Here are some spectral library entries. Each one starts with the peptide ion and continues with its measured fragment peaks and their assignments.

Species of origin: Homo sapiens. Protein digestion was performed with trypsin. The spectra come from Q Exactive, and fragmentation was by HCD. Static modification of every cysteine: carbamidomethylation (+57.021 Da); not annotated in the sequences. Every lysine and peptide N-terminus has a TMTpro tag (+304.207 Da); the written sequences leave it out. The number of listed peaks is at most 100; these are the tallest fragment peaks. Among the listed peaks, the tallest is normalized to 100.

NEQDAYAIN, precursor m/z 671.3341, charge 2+
1) 101.0712 [2] [imm Q]
2) 102.0552 [8] [imm E]
3) 110.0715 [3]
4) 112.0871 [1]
5) 113.0712 [2]
6) 116.0707 [1]
7) 119.0493 [6]
8) 120.0808 [5]
9) 124.0392 [2]
10) 136.0756 [100] [imm Y]
11) 141.0657 [2]
12) 157.1334 [13] [internal-AI-CO]
13) 158.0924 [2]
14) 159.0764 [2] [internal-DA-CO]
15) 175.1188 [8]
16) 185.1284 [6] [internal-AI]
17) 187.0712 [6] [internal-DA]
18) 207.1127 [6] [internal-AY-CO]
19) 227.0659 [3]
20) 229.1181 [5] [y2-NH3]
21) 229.1292 [1]
22) 230.1700 [5]
23) 233.1801 [2]
24) 235.1075 [6] [internal-AY]
25) 240.0981 [2]
26) 242.1136 [1]
27) 244.0926 [8] [internal-QD]
28) 246.1446 [9] [y2]
29) 246.1562 [7]
30) 252.0979 [1]
31) 265.6484 [2]
32) 270.1081 [2]
33) 274.1616 [2]
34) 274.6534 [7]
35) 283.1666 [8]
36) 305.2136 [6] [cleaved tag]
37) 321.1635 [4]
38) 321.2096 [3]
39) 322.2421 [1]
40) 329.6769 [3]
41) 330.1705 [2]
42) 333.2088 [8]
43) 334.1720 [2]
44) 338.0986 [3]
45) 338.6824 [11]
46) 340.1619 [1]
47) 347.1614 [6]
48) 351.2195 [35]
49) 355.1254 [1] [internal-EQD-H2O]
50) 356.1087 [4]
51) 356.1667 [4]
52) 370.1635 [4]
53) 373.1361 [2] [internal-EQD]
54) 375.1986 [2]
55) 378.6775 [6]
56) 379.1694 [4]
57) 382.6803 [4]
58) 387.1909 [4]
59) 387.6828 [11]
60) 391.6866 [1]
61) 396.1961 [21]
62) 409.3051 [2]
63) 418.2545 [2]
64) 419.2286 [1] [internal-AYAI]
65) 419.2569 [26] [b1]
66) 431.7148 [2]
67) 440.2815 [3]
68) 451.3190 [5]
69) 462.2297 [3]
70) 468.2773 [10]
71) 520.3061 [3] [a2]
72) 548.2997 [25] [b2]
73) 562.3522 [1]
74) 565.3248 [5]
75) 567.3448 [7]
76) 609.2985 [4]
77) 624.3674 [6]
78) 648.3625 [2] [a3]
79) 658.3465 [1] [b3-H2O]
80) 676.3580 [10] [b3]
81) 725.4141 [2]
82) 738.3416 [2]
83) 753.4103 [3]
84) 773.3730 [2] [b4-H2O]
85) 774.3560 [3] [b4-NH3]
86) 790.3814 [3]
87) 791.3845 [66] [b4]
88) 795.3608 [7]
89) 810.4297 [6]
90) 834.4259 [7] [a5]
91) 844.4121 [2] [b5-H2O]
92) 845.3951 [3] [b5-NH3]
93) 861.4202 [4]
94) 862.3355 [1]
95) 862.4214 [80] [b5]
96) 924.4060 [2]
97) 997.4900 [7] [a6]
98) 1025.4845 [17] [b6]
99) 1053.4468 [2]
100) 1096.5211 [7] [b7]
Estimated confidence: 99%

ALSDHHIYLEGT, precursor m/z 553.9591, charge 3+
1) 101.0711 [3]
2) 102.0551 [17] [y1-H2O]
3) 110.0713 [100] [imm H]
4) 113.0709 [2]
5) 119.0492 [1]
6) 120.0654 [26] [y1]
7) 120.0806 [1]
8) 136.0754 [14] [imm Y]
9) 143.1176 [4]
10) 146.0807 [2]
11) 159.0760 [39] [y2-H2O]
12) 166.0607 [1]
13) 169.0603 [2]
14) 175.1187 [2]
15) 177.0865 [8] [y2]
16) 187.1436 [1]
17) 192.0762 [1]
18) 209.1028 [4]
19) 215.0477 [1]
20) 215.1384 [2] [internal-LE-CO]
21) 223.1547 [5] [internal-HI-CO]
22) 230.1698 [3]
23) 232.0744 [1]
24) 233.1797 [1]
25) 243.1333 [2] [internal-LE]
26) 247.1295 [2] [internal-HH-CO]
27) 249.1591 [4] [internal-IY-CO]
28) 251.1496 [4] [internal-HI]
29) 256.2012 [2]
30) 258.0975 [1]
31) 270.1077 [13]
32) 275.1243 [4] [internal-HH]
33) 277.1539 [1] [internal-IY]
34) 288.1176 [1] [y3-H2O]
35) 305.2135 [3] [cleaved tag]
36) 322.1864 [1]
37) 343.1062 [5]
38) 348.2557 [1] [a1]
39) 370.1976 [2]
40) 376.2505 [7] [b1]
41) 388.2078 [1] [internal-HHI]
42) 388.2866 [1]
43) 396.2020 [3]
44) 400.1275 [14]
45) 400.7318 [4]
46) 414.2093 [1] [internal-HIY]
47) 414.7293 [10] [b5++]
48) 442.2081 [1]
49) 451.3189 [8]
50) 460.2560 [4]
51) 468.7606 [1]
52) 469.2613 [18]
53) 471.1638 [2]
54) 474.2536 [5] [b6-H2O++]
55) 482.7570 [2]
56) 483.2586 [33] [b6++]
57) 489.3344 [5] [b2]
58) 522.3559 [8]
59) 525.8030 [5]
60) 530.7945 [2] [b7-H2O++]
61) 533.0624 [1]
62) 539.3024 [1]
63) 539.8008 [10] [b7++]
64) 551.2709 [1] [internal-HHIY]
65) 560.2783 [1]
66) 576.3661 [3] [b3]
67) 593.3932 [2]
68) 607.3341 [2]
69) 621.3323 [4] [b8++]
70) 635.4391 [3]
71) 673.3827 [1] [b4-H2O]
72) 690.3904 [2]
73) 691.3926 [35] [b4]
74) 704.3881 [1]
75) 800.4567 [10] [a5]
76) 810.4435 [4] [b5-H2O]
77) 827.4476 [2]
78) 828.4512 [46] [b5]
Estimated confidence: 99%

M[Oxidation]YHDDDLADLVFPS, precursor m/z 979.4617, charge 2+
1) 110.0715 [7] [imm H]
2) 120.0809 [8] [imm F]
3) 136.0756 [2] [imm Y]
4) 185.0920 [1] [y2-H2O]
5) 201.1230 [2]
6) 203.1025 [47] [y2]
7) 217.1334 [5]
8) 229.1183 [2]
9) 230.1699 [2]
10) 245.1281 [5]
11) 300.1550 [2] [internal-DLA]
12) 305.2144 [2] [cleaved tag]
13) 333.2086 [3]
14) 344.6904 [2]
15) 346.0878 [2] [internal-DDD]
16) 350.1708 [8] [y3]
17) 362.6919 [7]
18) 376.6893 [4]
19) 388.2513 [3]
20) 402.2036 [5]
21) 434.2029 [9]
22) 442.7157 [1]
23) 451.3195 [2]
24) 452.2494 [5] [b1]
25) 459.1718 [1] [internal-DDDL]
26) 459.7172 [7]
27) 483.1462 [2] [internal-HDDD]
28) 491.2182 [2]
29) 491.7161 [13]
30) 497.3046 [4]
31) 508.2249 [2]
32) 516.7289 [3]
33) 517.2307 [36]
34) 523.3231 [1]
35) 530.2105 [1]
36) 540.2250 [5]
37) 548.7286 [5]
38) 549.2297 [77]
39) 551.3145 [6] [b2-CH4SO]
40) 559.7750 [6]
41) 564.7672 [2]
42) 573.7725 [11]
43) 582.7685 [2]
44) 587.3194 [2] [a2]
45) 591.7742 [13]
46) 596.7677 [2] [b7-H2O++]
47) 600.2855 [2]
48) 605.2717 [3]
49) 605.7717 [26] [b7++]
50) 608.7927 [1]
51) 609.2909 [7]
52) 615.3127 [5] [b2]
53) 632.2856 [2] [b8-H2O++]
54) 634.3632 [1]
55) 640.7906 [1]
56) 641.2906 [15] [b8++]
57) 653.2909 [2]
58) 657.7997 [5]
59) 660.3776 [2]
60) 666.3032 [3]
61) 666.8043 [46]
62) 688.3730 [5] [b3-CH4SO]
63) 689.7979 [7] [b9-H2O++]
64) 698.3028 [6]
65) 698.8035 [100] [b9++]
66) 723.3452 [2]
67) 724.3777 [1] [a3]
68) 741.3472 [2]
69) 752.3711 [4] [b3]
70) 755.3453 [3] [b10++]
71) 782.2951 [3]
72) 803.3998 [4] [b4-CH4SO]
73) 867.3981 [2] [b4]
74) 878.5181 [2]
75) 918.4263 [3] [b5-CH4SO]
76) 945.3596 [2]
77) 982.4247 [1] [b5]
78) 1033.4545 [5] [b6-CH4SO]
79) 1097.4521 [3] [b6]
80) 1146.5409 [2] [b7-CH4SO]
81) 1177.4774 [1]
82) 1210.5320 [1] [b7]
83) 1217.5753 [2] [b8-CH4SO]
84) 1240.4734 [1]
85) 1241.4847 [3]
86) 1332.6018 [10] [b9-CH4SO]
87) 1396.6017 [4] [b9]
88) 1417.6882 [1]
89) 1445.6869 [2] [b10-CH4SO]
90) 1544.7598 [1] [b11-CH4SO]
Estimated confidence: 99%